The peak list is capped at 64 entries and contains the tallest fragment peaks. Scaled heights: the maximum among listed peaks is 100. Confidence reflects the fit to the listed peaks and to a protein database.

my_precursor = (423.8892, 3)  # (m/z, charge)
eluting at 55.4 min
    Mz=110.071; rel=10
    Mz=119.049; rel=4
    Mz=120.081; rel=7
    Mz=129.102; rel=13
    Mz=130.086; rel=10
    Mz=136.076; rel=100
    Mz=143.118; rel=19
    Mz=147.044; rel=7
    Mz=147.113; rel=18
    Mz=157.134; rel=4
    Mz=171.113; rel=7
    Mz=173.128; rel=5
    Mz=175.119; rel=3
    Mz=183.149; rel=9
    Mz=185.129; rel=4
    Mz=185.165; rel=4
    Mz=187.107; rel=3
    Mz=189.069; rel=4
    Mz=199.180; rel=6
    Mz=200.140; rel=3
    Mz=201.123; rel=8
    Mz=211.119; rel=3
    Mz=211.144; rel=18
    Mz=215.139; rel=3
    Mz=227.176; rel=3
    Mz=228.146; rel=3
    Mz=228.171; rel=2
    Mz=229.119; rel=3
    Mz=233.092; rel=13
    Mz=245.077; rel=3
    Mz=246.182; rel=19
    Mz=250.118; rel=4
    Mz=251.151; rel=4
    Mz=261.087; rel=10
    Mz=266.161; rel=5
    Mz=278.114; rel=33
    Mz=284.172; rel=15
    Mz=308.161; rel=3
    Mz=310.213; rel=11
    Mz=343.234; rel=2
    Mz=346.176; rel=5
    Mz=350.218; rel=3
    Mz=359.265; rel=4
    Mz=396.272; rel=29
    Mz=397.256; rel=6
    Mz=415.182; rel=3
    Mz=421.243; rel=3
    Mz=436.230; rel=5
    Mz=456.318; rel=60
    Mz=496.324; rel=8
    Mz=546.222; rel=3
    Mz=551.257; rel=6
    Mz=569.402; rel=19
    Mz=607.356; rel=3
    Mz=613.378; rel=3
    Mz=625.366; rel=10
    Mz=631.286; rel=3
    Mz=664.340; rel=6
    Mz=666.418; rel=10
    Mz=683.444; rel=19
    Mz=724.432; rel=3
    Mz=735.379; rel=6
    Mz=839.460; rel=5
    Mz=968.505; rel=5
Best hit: MGLEDVEVIHK, high
Mass error: +1.8 ppm
Intensity explained: 19%
Order taken from the database: M1-G2
Annotated peaks:
147.113  y(1)+ +K
284.172  y(2)+ +H
397.256  y(3)+ +I
496.324  y(4)+ +V
625.366  y(5)+ +E
724.432  y(6)+ +V
839.460  y(7)+ +D
968.505  y(8)+ +E
189.069  b(2)+ +MG
546.222  b(5)+ +LED
129.102  y(1)-H2O+
130.086  y(1)-NH3+
266.161  y(2)-H2O+
607.356  y(5)-H2O+
110.071  imm. H

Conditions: Enzyme used for proteolysis: trypsin. Spectra were acquired by HCD fragmentation; the instrument was Orbitrap Exploris 480.